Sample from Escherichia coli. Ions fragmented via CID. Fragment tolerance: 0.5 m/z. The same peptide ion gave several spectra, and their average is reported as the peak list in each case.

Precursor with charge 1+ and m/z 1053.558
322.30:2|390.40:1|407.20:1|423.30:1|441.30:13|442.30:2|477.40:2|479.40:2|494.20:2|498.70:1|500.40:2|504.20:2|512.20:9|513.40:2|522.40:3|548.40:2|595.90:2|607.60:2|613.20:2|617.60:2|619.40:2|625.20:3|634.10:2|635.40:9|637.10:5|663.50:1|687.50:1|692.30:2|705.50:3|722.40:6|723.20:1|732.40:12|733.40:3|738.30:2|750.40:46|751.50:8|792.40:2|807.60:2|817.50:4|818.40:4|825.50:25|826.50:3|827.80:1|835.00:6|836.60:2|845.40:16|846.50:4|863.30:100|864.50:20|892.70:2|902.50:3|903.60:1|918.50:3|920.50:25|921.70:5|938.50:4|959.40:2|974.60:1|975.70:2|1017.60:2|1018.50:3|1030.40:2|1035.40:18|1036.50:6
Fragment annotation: 863.30 b8, 750.40 b7, 920.50 b9, 825.50 y8, 845.40 b8-H2O, 441.30 y4, 732.40 b7-H2O, 512.20 y5, 751.50 b7 13C, 846.50 b8-H2O 13C, 826.50 y8 13C, 733.40 b7-H2O 13C, 902.50 b9-H2O, 442.30 y4 13C, 903.60 b9-H2O 13C
First choice: LDSLLAHLGD 0.99
Modified residues: none
Share of listed intensity explained: 63%
Backbone bonds with an ion: 6 of 9
Source protein: UPF0502 protein YceH (yceH, P29217)
Residues: 206-215